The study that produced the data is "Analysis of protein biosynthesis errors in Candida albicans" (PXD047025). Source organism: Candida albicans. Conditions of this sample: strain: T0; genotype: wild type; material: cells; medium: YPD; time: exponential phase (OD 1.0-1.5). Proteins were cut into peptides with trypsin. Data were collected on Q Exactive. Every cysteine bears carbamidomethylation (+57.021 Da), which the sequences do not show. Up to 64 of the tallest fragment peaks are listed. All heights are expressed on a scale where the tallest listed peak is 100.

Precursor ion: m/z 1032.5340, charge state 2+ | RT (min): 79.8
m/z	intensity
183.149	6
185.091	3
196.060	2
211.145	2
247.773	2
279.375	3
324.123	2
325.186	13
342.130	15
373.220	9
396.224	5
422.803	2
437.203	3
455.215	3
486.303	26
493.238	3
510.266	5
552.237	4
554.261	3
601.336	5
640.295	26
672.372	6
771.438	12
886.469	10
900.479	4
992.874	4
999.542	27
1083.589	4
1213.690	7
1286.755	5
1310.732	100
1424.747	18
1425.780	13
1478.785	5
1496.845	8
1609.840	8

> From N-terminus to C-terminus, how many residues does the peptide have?
The peptide is 19 residues long.

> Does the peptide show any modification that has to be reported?
Yes, this peptide has acetylation on the N-terminus.

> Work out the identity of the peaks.
373.220 is y3; 486.303 is y4; 601.336 is y5; 672.372 is y6; 771.438 is y7; 886.469 is y8; 999.542 is y9; 1213.690 is y11; 1310.732 is y12; 1424.747 is y13; 1609.840 is y15; 342.130 is b3; 455.215 is b4; 640.295 is b6; 1478.785 is y14-NH3; 324.123 is b3-H2O; 437.203 is b4-H2O; 552.237 is b5-NH3; 183.149 is internal-PI-CO; 211.145 is internal-PI; 325.186 is internal-PIN; 396.224 is internal-PINA; 510.266 is internal-PINAN

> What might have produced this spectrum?
[Acetyl]-SDPINANPTIIDVADLPTR
Estimated confidence: high

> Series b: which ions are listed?
b3, b4 and b6.